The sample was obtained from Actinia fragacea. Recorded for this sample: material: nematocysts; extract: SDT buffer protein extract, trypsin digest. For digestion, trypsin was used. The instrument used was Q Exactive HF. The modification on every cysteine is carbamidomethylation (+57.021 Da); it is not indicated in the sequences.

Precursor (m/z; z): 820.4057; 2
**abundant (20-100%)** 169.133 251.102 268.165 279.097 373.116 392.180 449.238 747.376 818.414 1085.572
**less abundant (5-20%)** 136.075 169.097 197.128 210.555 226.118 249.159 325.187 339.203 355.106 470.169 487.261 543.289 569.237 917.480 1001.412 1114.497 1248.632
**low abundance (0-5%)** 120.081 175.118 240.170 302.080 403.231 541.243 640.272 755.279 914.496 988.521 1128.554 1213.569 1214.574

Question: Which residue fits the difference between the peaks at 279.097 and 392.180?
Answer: That is a gap of 113.083, so it matches leucine or isoleucine (L/I) (residue mass 113.084).

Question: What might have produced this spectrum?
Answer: DYLYPAVAPYPGTGR (99%)

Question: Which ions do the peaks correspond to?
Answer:
Imm-Y 136.08
internal-PA 169.10
y1 175.12
a2 251.10
internal-PAV 268.17
b2 279.10
internal-PAVA 339.20
b3 392.18
y5 487.26
y11^2 543.29
y7 747.38
y8 818.41
y9 917.48
y10 988.52
y11 1085.57
y12 1248.63

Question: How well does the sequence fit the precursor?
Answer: -4.5 ppm, based on a calculated m/z of 820.4094.

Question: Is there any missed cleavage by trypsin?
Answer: Count: 0.